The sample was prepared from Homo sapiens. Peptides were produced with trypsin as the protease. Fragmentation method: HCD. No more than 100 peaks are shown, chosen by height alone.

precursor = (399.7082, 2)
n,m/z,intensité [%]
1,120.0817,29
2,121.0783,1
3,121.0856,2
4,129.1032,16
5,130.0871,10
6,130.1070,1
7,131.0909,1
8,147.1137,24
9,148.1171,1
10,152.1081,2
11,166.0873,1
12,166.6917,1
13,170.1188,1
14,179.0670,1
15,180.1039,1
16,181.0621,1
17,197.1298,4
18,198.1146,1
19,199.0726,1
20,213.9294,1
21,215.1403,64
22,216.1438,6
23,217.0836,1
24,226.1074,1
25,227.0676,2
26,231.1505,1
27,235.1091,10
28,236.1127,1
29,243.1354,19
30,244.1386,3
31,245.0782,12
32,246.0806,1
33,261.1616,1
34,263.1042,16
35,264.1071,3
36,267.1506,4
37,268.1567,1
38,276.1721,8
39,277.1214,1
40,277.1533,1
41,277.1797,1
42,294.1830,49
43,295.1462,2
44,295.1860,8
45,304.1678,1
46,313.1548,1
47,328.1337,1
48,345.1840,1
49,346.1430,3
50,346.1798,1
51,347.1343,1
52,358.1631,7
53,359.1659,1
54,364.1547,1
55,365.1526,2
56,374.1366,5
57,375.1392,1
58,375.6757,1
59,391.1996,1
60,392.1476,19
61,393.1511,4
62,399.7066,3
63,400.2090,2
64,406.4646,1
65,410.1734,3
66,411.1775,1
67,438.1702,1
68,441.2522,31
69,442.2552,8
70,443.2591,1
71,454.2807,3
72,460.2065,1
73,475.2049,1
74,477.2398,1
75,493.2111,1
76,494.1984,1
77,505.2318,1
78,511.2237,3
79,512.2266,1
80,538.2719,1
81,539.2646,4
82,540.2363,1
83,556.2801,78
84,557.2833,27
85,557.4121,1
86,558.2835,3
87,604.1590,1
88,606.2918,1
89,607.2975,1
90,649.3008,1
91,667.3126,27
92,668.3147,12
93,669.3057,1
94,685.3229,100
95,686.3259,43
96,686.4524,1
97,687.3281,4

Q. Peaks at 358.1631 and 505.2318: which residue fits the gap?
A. The separation is 147.0687, consistent with phenylalanine (F) at residue mass 147.0684.

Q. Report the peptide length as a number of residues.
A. 6 residues long.

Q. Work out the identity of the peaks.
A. 120.08 immonium F, 121.09 immonium F 13C, 129.10 y1-H2O+, 130.09 y1-NH3+, 130.11 y1-H2O+ 13C, 131.09 y1-NH3+ 13C, 147.11 y1+, 148.12 y1+ 13C, 215.14 a2+, 216.14 a2+ 13C, 217.08 internal ED-CO, 227.07 internal ED-H2O, 235.11 internal DF-CO, 236.11 internal DF-CO 13C, 243.14 b2+, 244.14 b2+ 13C, 245.08 internal ED, 246.08 internal ED 13C, 263.10 internal DF, 264.11 internal DF 13C, 267.15 internal FF-CO, 268.16 internal FF-CO 13C, 276.17 y2-H2O+, 277.15 y2-NH3+, 294.18 y2+, 295.15 internal FF, 295.19 y2+ 13C, 358.16 b3+, 359.17 b3+ 13C, 374.14 internal EDF-H2O, 375.14 internal EDF-H2O 13C, 392.15 internal EDF, 393.15 internal EDF 13C, 399.71 precursor++, 400.21 precursor++ 13C, 410.17 internal DFF, 411.18 internal DFF 13C, 441.25 y3+, 442.26 y3+ 13C, 443.26 y3+ 13C2, 477.24 a4+, 505.23 b4+, 538.27 y4-H2O+, 556.28 y4+, 557.28 y4+ 13C, 558.28 y4+ 13C2, 667.31 y5-H2O+, 668.31 y5-H2O+ 13C, 685.32 y5+, 686.33 y5+ 13C, 687.33 y5+ 13C2

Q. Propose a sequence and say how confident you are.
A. LEDFFK, probability 99%

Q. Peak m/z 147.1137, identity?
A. m/z 147.1137 = y1+; the last residue (K), charge 1+.

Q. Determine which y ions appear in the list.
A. y1, y2, y3, y4 and y5.

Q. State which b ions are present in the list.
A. b2, b3 and b4.

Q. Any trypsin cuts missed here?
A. The peptide contains none.